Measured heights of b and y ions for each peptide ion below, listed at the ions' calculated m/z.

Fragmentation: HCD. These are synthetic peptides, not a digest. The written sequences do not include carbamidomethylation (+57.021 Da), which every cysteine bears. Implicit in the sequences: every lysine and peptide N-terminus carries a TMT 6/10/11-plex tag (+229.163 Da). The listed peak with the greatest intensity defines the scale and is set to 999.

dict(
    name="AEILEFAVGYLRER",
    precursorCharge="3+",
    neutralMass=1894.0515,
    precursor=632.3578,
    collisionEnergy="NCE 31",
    moz=np.array([175.119, 230.635, 287.177, 301.207, 304.162, 368.709, 397.219, 430.250, 446.754, 460.263, 482.272, 543.334, 555.806, 573.347, 620.328, 656.418, 676.870, 733.412, 736.410, 785.461, 793.432, 796.456, 797.933, 860.977, 892.500, 932.529, 963.537, 1003.566, 1110.605, 1239.648]),
    intensity=np.array([549, 10, 30, 70, 70, 50, 110, 160, 130, 30, 80, 240, 699, 50, 50, 250, 50, 170, 60, 999, 280, 110, 130, 539, 110, 200, 60, 310, 30, 10]),
    annotation=["y1", "y3²⁺", "y4²⁺", "b1", "y2", "y5²⁺", "y6²⁺", "b2", "y7²⁺", "y3", "y8²⁺", "b3", "y9²⁺", "y4", "y10²⁺", "b4", "y11²⁺", "y12²⁺", "y5", "b5", "y6", "b12²⁺", "y13²⁺", "b13²⁺", "y7", "b6", "y8", "b7", "y9", "y10"]
)

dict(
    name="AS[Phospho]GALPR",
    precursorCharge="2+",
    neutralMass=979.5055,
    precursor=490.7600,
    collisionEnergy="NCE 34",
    moz=np.array([175.119, 272.172, 301.207, 385.256, 456.293, 468.206, 513.314, 525.227, 596.264, 709.348, 806.401]),
    intensity=np.array([629, 999, 240, 260, 50, 100, 589, 40, 350, 420, 30]),
    annotation=["y1", "y2", "b1", "y3", "y4", "b2", "y5", "b3", "b4", "b5", "b6"]
)

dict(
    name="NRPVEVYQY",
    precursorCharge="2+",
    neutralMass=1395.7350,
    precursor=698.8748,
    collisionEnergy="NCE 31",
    moz=np.array([182.081, 310.140, 344.213, 348.721, 413.243, 462.777, 473.203, 500.314, 544.309, 608.338, 696.435, 825.478, 924.546, 1053.536, 1087.610, 1215.668]),
    intensity=np.array([60, 90, 20, 20, 320, 240, 30, 80, 480, 999, 40, 250, 230, 30, 310, 50]),
    annotation=["y1", "y2", "b1", "b4²⁺", "b5²⁺", "b6²⁺", "y3", "b2", "b7²⁺", "b8²⁺", "b4", "b5", "b6", "y8", "b7", "b8"]
)

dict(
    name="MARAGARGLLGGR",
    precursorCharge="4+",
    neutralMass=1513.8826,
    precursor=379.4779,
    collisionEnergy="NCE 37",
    moz=np.array([175.119, 201.627, 232.140, 289.162, 294.678, 315.187, 330.197, 334.194, 358.707, 361.211, 361.888, 371.889, 385.567, 394.226, 400.248, 402.246, 409.583, 428.590, 428.759, 432.248, 447.598, 464.278, 500.787, 515.330, 542.328, 557.329, 572.352, 577.847, 716.407, 787.445]),
    intensity=np.array([430, 20, 70, 999, 140, 170, 10, 40, 70, 320, 20, 40, 100, 120, 140, 689, 20, 50, 370, 240, 90, 629, 20, 100, 10, 40, 340, 20, 10, 40]),
    annotation=["y1", "y4²⁺", "y2", "y3", "b3²⁺", "b7³⁺", "b4²⁺", "b8³⁺", "b5²⁺", "b1", "y11³⁺", "b9³⁺", "y12³⁺", "b6²⁺", "y8²⁺", "y4", "b10³⁺", "b11³⁺", "y9²⁺", "b2", "b12³⁺", "y10²⁺", "b8²⁺", "y5", "y11²⁺", "b9²⁺", "y6", "y12²⁺", "b5", "b6"]
)

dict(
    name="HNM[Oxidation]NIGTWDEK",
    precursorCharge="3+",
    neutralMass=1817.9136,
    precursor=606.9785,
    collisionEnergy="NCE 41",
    moz=np.array([184.118, 241.140, 314.657, 367.229, 371.679, 376.276, 428.221, 456.732, 481.272, 505.318, 620.345, 628.307, 742.350, 806.425, 907.472, 912.456, 964.494, 1013.504, 1077.578]),
    intensity=np.array([40, 819, 909, 679, 779, 679, 60, 40, 599, 999, 969, 140, 350, 300, 120, 50, 270, 10, 10]),
    annotation=["b1²⁺", "b2²⁺", "b3²⁺", "b1", "b4²⁺", "y1", "b5²⁺", "b6²⁺", "b2", "y2", "y3", "b3", "b4", "y4", "y5", "b6", "y6", "b7", "y7"]
)

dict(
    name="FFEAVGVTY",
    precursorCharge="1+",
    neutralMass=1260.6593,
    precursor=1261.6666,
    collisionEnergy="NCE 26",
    moz=np.array([377.239, 524.307, 653.350, 724.387, 823.455, 880.477, 885.435, 979.545, 1080.593]),
    intensity=np.array([100, 110, 380, 629, 929, 599, 10, 999, 390]),
    annotation=["b1", "b2", "b3", "b4", "b5", "b6", "y8", "b7", "b8"]
)

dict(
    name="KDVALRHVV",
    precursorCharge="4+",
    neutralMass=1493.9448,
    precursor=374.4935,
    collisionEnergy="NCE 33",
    moz=np.array([118.086, 217.155, 294.218, 347.722, 351.731, 354.214, 381.253, 397.256, 401.265, 426.940, 436.784, 459.963, 493.326, 510.315, 571.377, 623.399, 639.906, 694.436, 702.455, 872.561, 985.645]),
    intensity=np.array([160, 70, 50, 10, 749, 20, 999, 20, 240, 779, 290, 130, 250, 60, 809, 60, 50, 70, 30, 20, 20]),
    annotation=["y1", "y2", "b1²⁺", "y6²⁺", "b2²⁺", "y3", "b6³⁺", "y7²⁺", "b3²⁺", "b7³⁺", "b4²⁺", "b8³⁺", "b5²⁺", "y4", "b6²⁺", "y5", "b7²⁺", "y6", "b2", "b4", "b5"]
)

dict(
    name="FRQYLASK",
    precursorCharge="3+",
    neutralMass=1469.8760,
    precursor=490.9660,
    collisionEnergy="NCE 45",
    moz=np.array([267.173, 267.676, 331.203, 376.276, 377.239, 412.734, 463.308, 469.276, 469.779, 504.795, 533.340, 534.345, 547.830, 548.311, 647.429, 661.398, 810.492, 824.462, 937.546, 938.551, 1008.583, 1095.615]),
    intensity=np.array([379, 95, 189, 558, 284, 179, 810, 147, 63, 74, 589, 999, 32, 32, 284, 53, 116, 116, 84, 84, 32, 21]),
    annotation=["b2²⁺", "y3²⁺", "b3²⁺", "y1", "b1", "b4²⁺", "y2", "b5²⁺", "y6²⁺", "b6²⁺", "b2", "y3", "y7²⁺", "b7²⁺", "y4", "b3", "y5", "b4", "b5", "y6", "b6", "b7"]
)

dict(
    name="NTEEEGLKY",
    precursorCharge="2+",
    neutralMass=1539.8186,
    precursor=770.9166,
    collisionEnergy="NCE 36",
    moz=np.array([344.213, 445.261, 539.339, 574.303, 652.423, 680.380, 703.346, 709.445, 832.389, 838.487, 889.410, 967.530, 1002.494, 1096.572, 1197.620]),
    intensity=np.array([779, 370, 839, 699, 220, 999, 829, 939, 899, 589, 819, 490, 689, 330, 450]),
    annotation=["b1", "b2", "y2", "b3", "y3", "b8²⁺", "b4", "y4", "b5", "y5", "b6", "y6", "b7", "y7", "y8"]
)

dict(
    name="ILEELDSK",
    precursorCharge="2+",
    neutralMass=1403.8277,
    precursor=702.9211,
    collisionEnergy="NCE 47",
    moz=np.array([343.254, 376.276, 456.338, 463.308, 578.335, 585.381, 691.419, 714.424, 820.461, 827.508, 942.535, 949.504, 1029.567, 1062.588]),
    intensity=np.array([999, 250, 370, 769, 140, 340, 70, 190, 40, 30, 70, 20, 10, 30]),
    annotation=["b1", "y1", "b2", "y2", "y3", "b3", "y4", "b4", "y5", "b5", "b6", "y6", "b7", "y7"]
)

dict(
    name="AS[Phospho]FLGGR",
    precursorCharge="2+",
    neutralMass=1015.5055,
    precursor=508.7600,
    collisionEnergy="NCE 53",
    moz=np.array([175.119, 232.140, 289.162, 301.207, 402.246, 468.206, 549.314]),
    intensity=np.array([999, 170, 290, 529, 180, 20, 70]),
    annotation=["y1", "y2", "y3", "b1", "y4", "b2", "y5"]
)

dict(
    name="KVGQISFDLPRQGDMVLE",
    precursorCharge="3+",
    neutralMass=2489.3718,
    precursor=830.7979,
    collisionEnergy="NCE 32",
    moz=np.array([148.060, 261.145, 294.218, 343.752, 372.263, 436.292, 492.834, 536.350, 587.428, 609.884, 667.398, 723.940, 772.466, 871.577, 984.661, 1000.570, 1044.514, 1066.090, 1071.693, 1115.625, 1157.598, 1172.167, 1272.625, 1333.788, 1419.694, 1446.872, 1506.726]),
    intensity=np.array([140, 240, 50, 40, 40, 250, 160, 280, 40, 40, 999, 150, 80, 30, 10, 160, 80, 170, 30, 180, 100, 20, 30, 30, 20, 10, 30]),
    annotation=["y1", "y2", "b1²⁺", "b2²⁺", "b3²⁺", "b4²⁺", "b5²⁺", "b6²⁺", "b1", "b7²⁺", "b8²⁺", "b9²⁺", "b10²⁺", "b4", "b5", "b14²⁺", "y9", "b15²⁺", "b6", "b16²⁺", "y10", "b17²⁺", "y11", "b8", "y12", "b9", "y13"]
)

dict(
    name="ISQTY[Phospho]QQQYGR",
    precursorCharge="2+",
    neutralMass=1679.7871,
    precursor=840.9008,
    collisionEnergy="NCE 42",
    moz=np.array([175.119, 232.140, 343.254, 395.204, 430.286, 523.262, 558.345, 651.321, 659.393, 779.379, 902.422, 1022.409, 1030.481, 1123.457, 1158.539, 1286.598, 1338.547]),
    intensity=np.array([679, 430, 999, 460, 529, 310, 559, 160, 649, 190, 230, 70, 170, 70, 110, 30, 210]),
    annotation=["y1", "y2", "b1", "y3", "b2", "y4", "b3", "y5", "b4", "y6", "b5", "y7", "b6", "y8", "b7", "b8", "y10"]
)

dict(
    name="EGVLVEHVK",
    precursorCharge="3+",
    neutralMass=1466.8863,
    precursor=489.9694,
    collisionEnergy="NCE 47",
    moz=np.array([306.705, 359.213, 376.276, 416.234, 475.344, 515.303, 612.403, 628.387, 727.455, 741.446, 856.498]),
    intensity=np.array([50, 140, 629, 539, 480, 999, 80, 569, 130, 20, 60]),
    annotation=["y3²⁺", "b1", "y1", "b2", "y2", "b3", "y3", "b4", "b5", "y4", "b6"]
)